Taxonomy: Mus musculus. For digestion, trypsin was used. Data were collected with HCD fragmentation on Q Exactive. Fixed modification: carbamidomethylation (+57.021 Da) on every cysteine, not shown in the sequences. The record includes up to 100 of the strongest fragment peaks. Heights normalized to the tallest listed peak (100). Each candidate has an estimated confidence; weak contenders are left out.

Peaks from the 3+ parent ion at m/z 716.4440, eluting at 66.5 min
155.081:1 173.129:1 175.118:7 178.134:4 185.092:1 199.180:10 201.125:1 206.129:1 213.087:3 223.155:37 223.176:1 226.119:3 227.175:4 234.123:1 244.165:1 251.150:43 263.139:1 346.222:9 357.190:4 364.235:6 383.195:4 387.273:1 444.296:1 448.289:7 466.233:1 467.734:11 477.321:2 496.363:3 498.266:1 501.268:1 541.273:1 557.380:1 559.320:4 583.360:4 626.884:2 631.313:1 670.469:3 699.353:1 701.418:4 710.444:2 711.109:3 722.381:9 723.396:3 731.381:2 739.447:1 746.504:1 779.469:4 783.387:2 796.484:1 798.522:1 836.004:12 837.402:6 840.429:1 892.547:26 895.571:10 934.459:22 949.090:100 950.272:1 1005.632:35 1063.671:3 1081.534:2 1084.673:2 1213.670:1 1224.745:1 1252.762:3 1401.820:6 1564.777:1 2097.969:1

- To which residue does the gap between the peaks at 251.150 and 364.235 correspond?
  A gap of 113.085 fits leucine or isoleucine (L/I), residue mass 113.084.

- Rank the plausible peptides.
  HLLLLRPPGSPAPQLLVAVR, 99%

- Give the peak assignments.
  * 949.090 = y18++
* 251.150 = b2
* 223.155 = a2
* 1005.632 = y19++
* 892.547 = y17++
* 836.004 = y16++
* 895.571 = y8
* 199.180 = int. LL-CO
* 346.222 = b3-H2O
* 175.118 = y1
* 448.289 = y8++
* 1401.820 = y14
* 364.235 = b3
* 779.469 = y15++
* 701.418 = y14++
* 227.175 = int. LL
* 226.119 = int. PQ
* 1252.762 = b12
* 496.363 = int. LLLR
* 1063.671 = y10
* 670.469 = y6
* 626.884 = b12++
* 477.321 = b4
* 710.444 = precursor-H2O+++
* 1084.673 = b10
* 444.296 = y4
* 155.081 = int. PG
* 185.092 = int. SP
* 798.522 = y7
* 739.447 = b14++
* 557.380 = y5
* 746.504 = b6

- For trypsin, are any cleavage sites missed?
  Missed cleavages: none.

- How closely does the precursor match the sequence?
  m/z (calc) = 716.4440; error = 0.0 ppm.